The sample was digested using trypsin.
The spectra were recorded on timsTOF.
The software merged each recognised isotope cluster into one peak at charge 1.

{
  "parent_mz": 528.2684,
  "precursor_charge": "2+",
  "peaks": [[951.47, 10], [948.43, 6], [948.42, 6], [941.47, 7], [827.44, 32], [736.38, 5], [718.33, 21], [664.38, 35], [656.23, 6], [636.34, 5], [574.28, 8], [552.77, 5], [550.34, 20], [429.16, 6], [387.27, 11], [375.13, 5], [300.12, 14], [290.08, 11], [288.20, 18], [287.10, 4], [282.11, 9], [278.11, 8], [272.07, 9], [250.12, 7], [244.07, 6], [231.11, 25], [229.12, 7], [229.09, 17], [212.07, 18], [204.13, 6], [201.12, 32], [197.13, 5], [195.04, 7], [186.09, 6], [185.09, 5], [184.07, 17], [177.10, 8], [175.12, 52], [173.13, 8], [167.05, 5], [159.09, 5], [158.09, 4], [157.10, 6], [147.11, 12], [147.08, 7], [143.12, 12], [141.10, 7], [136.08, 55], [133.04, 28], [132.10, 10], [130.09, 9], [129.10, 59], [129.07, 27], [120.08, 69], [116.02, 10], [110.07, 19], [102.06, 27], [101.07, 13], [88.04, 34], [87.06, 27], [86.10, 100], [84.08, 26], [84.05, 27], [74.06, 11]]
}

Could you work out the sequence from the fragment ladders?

The precursor sits at m/z 528.2684 with charge 2+, so the neutral mass is 1054.522 Da.

The y ladder begins at 19.018 (water plus a proton) and is read from the C-terminus:
y1 175.12: +156.10 = R
y2 288.20: +113.08 = L/I
y3 387.27: +99.07 = V
y4 550.34: +163.07 = Y
y5 664.38: +114.04 = N
y6 827.44: +163.06 = Y
End of the y ladder to MH+: 228.09 = a gap that could be M + P, or N + N

So far the sequence reads <228.09>YNYVLR, with masses in place of the unread parts. Mass does not tell L from I, so L stands for either.

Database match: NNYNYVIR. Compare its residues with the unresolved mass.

228.09 = NN (calculated 228.086)
Whole peptide: calculated 1054.520 Da, measured 1054.522.

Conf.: very high, 99%
Assigned peaks:
86.10 imm L/I
136.08 imm Y
175.12 y_1
664.38 y_5
827.44 y_6
87.06 a_1
550.34 y_4
212.07 b_2-NH3
288.20 y_2
229.09 b_2
387.27 y_3
375.13 b_3-NH3
158.09 y_1-NH3